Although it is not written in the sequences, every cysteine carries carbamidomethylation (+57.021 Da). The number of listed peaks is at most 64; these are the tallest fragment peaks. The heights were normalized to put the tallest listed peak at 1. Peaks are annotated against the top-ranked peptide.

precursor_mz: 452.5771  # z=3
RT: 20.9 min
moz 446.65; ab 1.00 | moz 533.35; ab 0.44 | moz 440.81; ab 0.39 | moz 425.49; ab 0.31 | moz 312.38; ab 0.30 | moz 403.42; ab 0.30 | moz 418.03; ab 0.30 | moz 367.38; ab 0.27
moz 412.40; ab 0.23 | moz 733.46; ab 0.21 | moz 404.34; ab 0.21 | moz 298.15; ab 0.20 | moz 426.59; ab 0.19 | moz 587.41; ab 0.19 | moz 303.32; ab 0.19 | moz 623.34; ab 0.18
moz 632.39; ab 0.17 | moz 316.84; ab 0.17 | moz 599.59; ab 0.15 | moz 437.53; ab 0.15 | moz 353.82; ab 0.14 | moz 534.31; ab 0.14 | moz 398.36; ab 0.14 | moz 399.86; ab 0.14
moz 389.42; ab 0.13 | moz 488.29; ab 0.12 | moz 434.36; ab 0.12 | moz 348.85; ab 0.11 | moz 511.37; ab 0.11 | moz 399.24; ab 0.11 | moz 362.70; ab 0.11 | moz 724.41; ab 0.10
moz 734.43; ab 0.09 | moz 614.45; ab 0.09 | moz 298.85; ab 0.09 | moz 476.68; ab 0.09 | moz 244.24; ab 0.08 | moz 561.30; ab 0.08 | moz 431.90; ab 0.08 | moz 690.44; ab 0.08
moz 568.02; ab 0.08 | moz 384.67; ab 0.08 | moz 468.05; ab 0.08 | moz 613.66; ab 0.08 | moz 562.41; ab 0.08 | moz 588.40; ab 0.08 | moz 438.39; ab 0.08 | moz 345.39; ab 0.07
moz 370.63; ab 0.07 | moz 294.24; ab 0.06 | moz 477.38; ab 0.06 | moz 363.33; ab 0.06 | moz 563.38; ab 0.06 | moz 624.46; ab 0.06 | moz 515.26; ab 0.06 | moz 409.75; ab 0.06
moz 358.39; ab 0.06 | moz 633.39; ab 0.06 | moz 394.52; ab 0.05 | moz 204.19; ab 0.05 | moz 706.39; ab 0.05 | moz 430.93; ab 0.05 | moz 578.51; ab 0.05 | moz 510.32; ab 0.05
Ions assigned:
  204.19 y2
  303.32 y3 or b6-18^2
  312.38 b6^2
  316.84 y6^2
  362.70 b7^2
  367.38 y7^2
  403.42 b8-18^2
  404.34 y4
  412.40 b8^2
  446.65 precursor-18^3
  515.26 y5-18
  533.35 y5
  534.31 y5 isotope
  568.02 b11-18^2
  599.59 y11^2
  623.34 b6
  624.46 b6 isotope
  632.39 y6
  633.39 y6 isotope
  706.39 b7-18
  724.41 b7
  733.46 y7
  734.43 y7 isotope
What it could be:
  GTDHIVTVETVGK (prob. 99%)
PTMs: none | Monoisotopic mass: 1354.7092 Da | Precursor error: +0.2 ppm | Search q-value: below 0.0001 | Protein match: Ribosomal RNA small subunit methyltransferase E (B2M23_12240, A0AAC9QUN2) | Species: Eubacterium limosum | Stretches of unproven order: G1-T2, D3-V6, T10-V11, G12-K13

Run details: Sample species: Eubacterium limosum. Experimental condition: strain: ATCC 8486; material: cells; medium: defined medium with 50 mM proline betaine; treatment: growth substrate proline betaine. The proteins were cleaved with trypsin. Source instrument: Orbitrap Fusion. Fragment tolerance: 0.5 m/z.